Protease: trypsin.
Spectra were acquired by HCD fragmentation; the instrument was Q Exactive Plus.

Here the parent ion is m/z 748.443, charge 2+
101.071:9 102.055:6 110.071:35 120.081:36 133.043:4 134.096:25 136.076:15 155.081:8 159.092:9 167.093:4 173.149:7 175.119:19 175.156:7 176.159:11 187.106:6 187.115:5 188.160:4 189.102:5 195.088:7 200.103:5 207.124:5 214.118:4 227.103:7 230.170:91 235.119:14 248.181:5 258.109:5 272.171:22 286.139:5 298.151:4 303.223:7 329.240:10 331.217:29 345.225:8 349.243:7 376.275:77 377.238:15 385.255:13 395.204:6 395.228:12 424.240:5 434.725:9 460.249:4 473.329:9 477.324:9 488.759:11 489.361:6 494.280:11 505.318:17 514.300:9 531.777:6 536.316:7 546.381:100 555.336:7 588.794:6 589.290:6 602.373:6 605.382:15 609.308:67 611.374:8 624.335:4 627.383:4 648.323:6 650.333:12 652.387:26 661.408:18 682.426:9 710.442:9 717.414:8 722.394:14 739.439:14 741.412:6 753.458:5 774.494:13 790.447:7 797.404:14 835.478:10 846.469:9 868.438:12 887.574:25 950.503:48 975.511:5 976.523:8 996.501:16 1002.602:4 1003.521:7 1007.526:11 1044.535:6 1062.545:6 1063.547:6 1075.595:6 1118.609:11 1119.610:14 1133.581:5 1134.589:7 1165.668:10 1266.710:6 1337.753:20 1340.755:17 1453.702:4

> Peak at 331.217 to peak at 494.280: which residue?
The residue mass of tyrosine (Y) is 163.063, which matches the gap of 163.063.

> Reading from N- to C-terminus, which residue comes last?
Residue: lysine (K).

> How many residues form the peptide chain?
Peptide length = 9 residues.

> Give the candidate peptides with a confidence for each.
1. (tmt)-TYDILDGIK(tmt), 0.99

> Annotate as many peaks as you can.
136.076 = immonium Y | 230.170 = cleaved tag | 286.139 = LDG internal | 303.223 = a1 | 331.217 = b1 | 376.275 = y1 | 489.361 = y2 | 494.280 = b2 | 546.381 = y3 | 609.308 = b3 | 661.408 = y4 | 722.394 = b4 | 739.439 = parent-H2O^2 | 774.494 = y5 | 835.478 = b5 | 887.574 = y6 | 950.503 = b6 | 1002.602 = y7 | 1007.526 = b7 | 1165.668 = y8

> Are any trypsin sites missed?
Zero.

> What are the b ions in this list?
b1, b2, b3, b4, b5, b6 and b7.